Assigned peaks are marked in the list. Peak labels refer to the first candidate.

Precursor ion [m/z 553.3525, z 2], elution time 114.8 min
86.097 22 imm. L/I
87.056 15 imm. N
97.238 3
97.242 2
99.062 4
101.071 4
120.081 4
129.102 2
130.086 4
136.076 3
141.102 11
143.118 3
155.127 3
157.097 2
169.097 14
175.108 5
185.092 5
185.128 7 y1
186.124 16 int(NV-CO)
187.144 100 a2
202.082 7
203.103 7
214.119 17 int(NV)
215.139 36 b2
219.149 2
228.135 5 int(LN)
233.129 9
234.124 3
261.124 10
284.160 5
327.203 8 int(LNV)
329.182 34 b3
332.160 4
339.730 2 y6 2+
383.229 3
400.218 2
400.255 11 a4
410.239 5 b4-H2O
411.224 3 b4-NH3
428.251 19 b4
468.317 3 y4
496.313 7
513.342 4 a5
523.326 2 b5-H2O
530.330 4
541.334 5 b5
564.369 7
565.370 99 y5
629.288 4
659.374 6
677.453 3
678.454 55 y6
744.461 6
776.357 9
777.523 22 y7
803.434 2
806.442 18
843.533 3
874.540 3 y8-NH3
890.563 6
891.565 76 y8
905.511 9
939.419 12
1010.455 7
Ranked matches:
1. TLNVLPGLIR[+10.0083]	99%
Formula: C44[13C]6H90N10[15N]4O13
Theoretical neutral mass: 1104.6894 Da
Intensity explained: 72%
Residues the ladder does not order: T1-L2, G7-I9

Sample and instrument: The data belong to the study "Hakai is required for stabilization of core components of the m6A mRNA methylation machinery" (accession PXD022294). This sample is of Drosophila melanogaster origin. Peptides were produced with trypsin as the protease. Spectra were recorded on Q Exactive Plus using HCD fragmentation.